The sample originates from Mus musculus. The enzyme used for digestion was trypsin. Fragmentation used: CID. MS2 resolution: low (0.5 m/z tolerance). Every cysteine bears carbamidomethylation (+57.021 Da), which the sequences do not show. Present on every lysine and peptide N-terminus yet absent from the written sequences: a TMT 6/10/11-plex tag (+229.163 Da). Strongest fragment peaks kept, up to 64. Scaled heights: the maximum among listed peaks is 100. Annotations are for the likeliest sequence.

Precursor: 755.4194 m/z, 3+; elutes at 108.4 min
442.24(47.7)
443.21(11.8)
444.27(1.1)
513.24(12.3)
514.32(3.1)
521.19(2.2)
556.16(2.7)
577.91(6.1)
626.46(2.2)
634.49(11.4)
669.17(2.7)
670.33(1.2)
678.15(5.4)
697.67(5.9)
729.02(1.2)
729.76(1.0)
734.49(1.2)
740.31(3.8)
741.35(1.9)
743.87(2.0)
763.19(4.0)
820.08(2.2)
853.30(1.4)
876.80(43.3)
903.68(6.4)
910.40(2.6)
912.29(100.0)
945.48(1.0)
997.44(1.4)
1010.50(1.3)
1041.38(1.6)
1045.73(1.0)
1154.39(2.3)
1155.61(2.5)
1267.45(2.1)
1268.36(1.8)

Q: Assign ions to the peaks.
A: 912.29 b15^2+, 442.24 y4, 876.80 b14^2+, 513.24 y5, 443.21 y4 13C, 634.49 b9^2+, 740.31 y7, 514.32 y5 13C, 556.16 y11^2+, 910.40 y9, 1154.39 b8, 626.46 y6, 820.08 b13^2+, 1267.45 b9, 741.35 y7 13C, 1268.36 b9 13C, 997.44 y10

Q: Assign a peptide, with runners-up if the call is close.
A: NFNSMFAIISGLNLAPVAR (prob. 99%)

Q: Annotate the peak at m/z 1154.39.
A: Identity of m/z 1154.39: b8 - the first 8 residues (NFNSMFAI), charge 1+.

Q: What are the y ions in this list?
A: y4, y5, y6, y7, y9, y10 and y11.

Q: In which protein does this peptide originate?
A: Rap guanine nucleotide exchange factor 2 (Rapgef2, Q8CHG7), residues 803 to 821; the same sequence is also encoded elsewhere (other genes: 1).